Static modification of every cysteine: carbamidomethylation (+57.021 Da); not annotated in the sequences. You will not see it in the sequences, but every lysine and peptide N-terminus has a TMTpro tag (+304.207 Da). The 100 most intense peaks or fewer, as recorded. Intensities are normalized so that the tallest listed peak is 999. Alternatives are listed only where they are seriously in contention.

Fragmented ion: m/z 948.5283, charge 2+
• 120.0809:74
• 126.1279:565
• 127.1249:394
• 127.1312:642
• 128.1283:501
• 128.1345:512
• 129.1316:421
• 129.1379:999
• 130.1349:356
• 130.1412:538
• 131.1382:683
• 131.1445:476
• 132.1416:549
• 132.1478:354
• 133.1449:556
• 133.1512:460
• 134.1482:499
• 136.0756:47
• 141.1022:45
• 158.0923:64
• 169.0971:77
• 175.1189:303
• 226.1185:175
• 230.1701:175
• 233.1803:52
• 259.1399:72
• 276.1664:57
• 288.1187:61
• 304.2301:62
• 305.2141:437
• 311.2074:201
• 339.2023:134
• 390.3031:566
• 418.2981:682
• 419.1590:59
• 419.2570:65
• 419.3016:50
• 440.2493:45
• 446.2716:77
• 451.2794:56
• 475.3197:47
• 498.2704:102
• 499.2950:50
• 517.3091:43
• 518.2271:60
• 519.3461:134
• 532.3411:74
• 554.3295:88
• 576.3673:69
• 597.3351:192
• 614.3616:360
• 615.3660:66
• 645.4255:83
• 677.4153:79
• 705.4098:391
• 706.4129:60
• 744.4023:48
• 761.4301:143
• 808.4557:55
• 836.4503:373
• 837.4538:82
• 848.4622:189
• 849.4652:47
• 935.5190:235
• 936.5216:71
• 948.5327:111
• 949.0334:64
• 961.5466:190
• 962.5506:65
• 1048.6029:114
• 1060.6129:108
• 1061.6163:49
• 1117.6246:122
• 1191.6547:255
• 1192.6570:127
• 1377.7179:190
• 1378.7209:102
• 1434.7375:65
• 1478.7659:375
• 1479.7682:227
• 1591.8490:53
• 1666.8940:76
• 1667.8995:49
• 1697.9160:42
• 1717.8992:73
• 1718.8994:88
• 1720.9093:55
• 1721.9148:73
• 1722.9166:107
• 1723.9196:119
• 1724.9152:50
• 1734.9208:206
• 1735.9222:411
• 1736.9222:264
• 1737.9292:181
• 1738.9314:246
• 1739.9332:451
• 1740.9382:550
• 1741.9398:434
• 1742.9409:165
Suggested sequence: ITGEMVLSFPAGITR (confident, 99%)
Error: -4.8 ppm; Intensity explained: 77%; Residues the ladder does not order: G12-I13
Peak assignments:
mz,ion
129.1379,reporter ion
131.1382,reporter ion
418.2981,b1
127.1312,reporter ion
390.3031,a1
126.1279,reporter ion
133.1449,reporter ion
132.1416,reporter ion
130.1412,reporter ion
128.1345,reporter ion
128.1283,reporter ion
134.1482,reporter ion
131.1445,reporter ion
133.1512,reporter ion
305.2141,intact tag
129.1316,reporter ion
127.1249,reporter ion
705.4098,b4
1478.7659,y14
836.4503,b5
614.3616,y6
130.1349,reporter ion
132.1478,reporter ion
175.1189,y1
1191.6547,y11
935.5190,b6
1479.7682,y14 M+1
597.3351,y6-17
1377.7179,y13
961.5466,y9
848.4622,y8
226.1185,PAG internal
761.4301,y7
339.2023,PAGI internal
519.3461,b2
1192.6570,y11 M+1
1117.6246,b8-18
1048.6029,b7
948.5327,precursor^2
1060.6129,y10
1378.7209,y13 M+1
837.4538,b5 M+1
677.4153,a4
169.0971,PA internal
446.2716,y4
120.0809,F immonium
259.1399,y2-17
936.5216,b6 M+1
576.3673,b3
615.3660,y6 M+1
962.5506,y9 M+1
949.0334,precursor^2 M+1
158.0923,y1-17
288.1187,TGE internal
706.4129,b4 M+1
419.1590,TGEM internal
276.1664,y2
808.4557,a5
499.2950,y5-18
419.3016,b1 M+1
1061.6163,y10 M+1
744.4023,y7-17
849.4652,y8 M+1
440.2493,PAGIT internal
141.1022,PA-28 internal
517.3091,y5

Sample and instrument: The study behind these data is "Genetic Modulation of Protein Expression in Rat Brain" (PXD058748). The origin of the sample is Rattus norvegicus. Conditions of this sample: material: whole brain. Protease: trypsin. Which instrument and fragmentation? Orbitrap Fusion and HCD.